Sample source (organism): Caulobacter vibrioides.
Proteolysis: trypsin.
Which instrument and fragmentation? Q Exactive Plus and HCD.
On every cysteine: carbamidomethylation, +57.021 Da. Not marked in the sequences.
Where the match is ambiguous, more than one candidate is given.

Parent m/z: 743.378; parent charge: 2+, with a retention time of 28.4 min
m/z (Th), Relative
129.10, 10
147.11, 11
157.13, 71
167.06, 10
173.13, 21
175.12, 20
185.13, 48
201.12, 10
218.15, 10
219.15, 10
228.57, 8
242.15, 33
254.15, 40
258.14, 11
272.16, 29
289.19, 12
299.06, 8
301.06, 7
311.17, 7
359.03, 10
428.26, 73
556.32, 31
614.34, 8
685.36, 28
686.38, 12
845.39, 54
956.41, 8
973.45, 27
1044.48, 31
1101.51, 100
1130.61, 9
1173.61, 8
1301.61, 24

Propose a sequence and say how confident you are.
AISLGAQCEGAPGVR (secure)

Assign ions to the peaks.
ion	m/z
a2+	157.13
internal-IS-CO	173.13
y1+	175.12
b2+	185.13
internal-IS	201.12
internal-LGA	242.15
b3-H2O+	254.15
internal-SLG	258.14
b3+	272.16
y4+	428.26
y6+	556.32
y7+	685.36
y8+	845.39
y9-NH3+	956.41
y9+	973.45
y10+	1044.48
y11+	1101.51
y13+	1301.61

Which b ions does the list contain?
b2 and b3.

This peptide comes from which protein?
Glyoxalase family protein (CCNA_01038, A0A0H3C765), residues 86 to 100.

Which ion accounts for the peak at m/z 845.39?
That's y8+ at m/z 845.39, in other words the last 8 residues (CEGAPGVR), charge 1+.